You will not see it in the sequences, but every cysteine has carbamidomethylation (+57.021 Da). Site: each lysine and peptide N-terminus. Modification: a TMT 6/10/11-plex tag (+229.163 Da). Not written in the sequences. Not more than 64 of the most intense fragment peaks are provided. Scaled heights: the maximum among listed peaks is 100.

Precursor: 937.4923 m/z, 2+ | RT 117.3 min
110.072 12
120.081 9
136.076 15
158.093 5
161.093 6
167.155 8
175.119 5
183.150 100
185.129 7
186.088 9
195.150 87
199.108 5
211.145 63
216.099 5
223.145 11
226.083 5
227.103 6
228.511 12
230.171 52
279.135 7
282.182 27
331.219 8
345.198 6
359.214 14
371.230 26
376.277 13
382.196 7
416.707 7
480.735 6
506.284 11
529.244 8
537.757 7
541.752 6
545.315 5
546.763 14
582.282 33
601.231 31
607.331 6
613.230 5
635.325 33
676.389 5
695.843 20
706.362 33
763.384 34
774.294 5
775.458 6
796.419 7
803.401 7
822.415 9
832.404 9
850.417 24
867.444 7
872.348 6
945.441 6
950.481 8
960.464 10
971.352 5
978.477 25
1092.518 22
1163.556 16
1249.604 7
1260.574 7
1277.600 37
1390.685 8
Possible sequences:
- EFEAGSQNANLLPIAA 99%
PTMs: only the fixed ones
Molecular formula: C80[13C]4H133N20[15N]O27
Calculated monoisotopic mass: 1872.9784 Da
Mass error: -4.5 ppm
Share of listed intensity explained: 42%
Bond coverage: 13 of 15
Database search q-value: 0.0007
Source protein: Glutamine--fructose-6-phosphate aminotransferase [isomerizing] (GFA1, P14742)
Organism: Saccharomyces cerevisiae
Order not shown by the fragments: P13-I14
Identified fragments:
230.171 → intact tag
1277.600 → b10
763.384 → b5
635.325 → b3
706.362 → b4
282.182 → PIA internal
371.230 → y4
978.477 → b7
850.417 → b6
1092.518 → b8
1163.556 → b9
359.214 → b1
506.284 → b2
960.464 → b7-H2O
832.404 → b6-H2O
120.081 → immonium F
1390.685 → b11
331.219 → a1
950.481 → a7
1249.604 → a10
1260.574 → b10-NH3
161.093 → y2
607.331 → a3
216.099 → AGS internal

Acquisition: The sample was obtained from Saccharomyces cerevisiae. Enzyme used for proteolysis: trypsin. Note that the instrument was Q Exactive.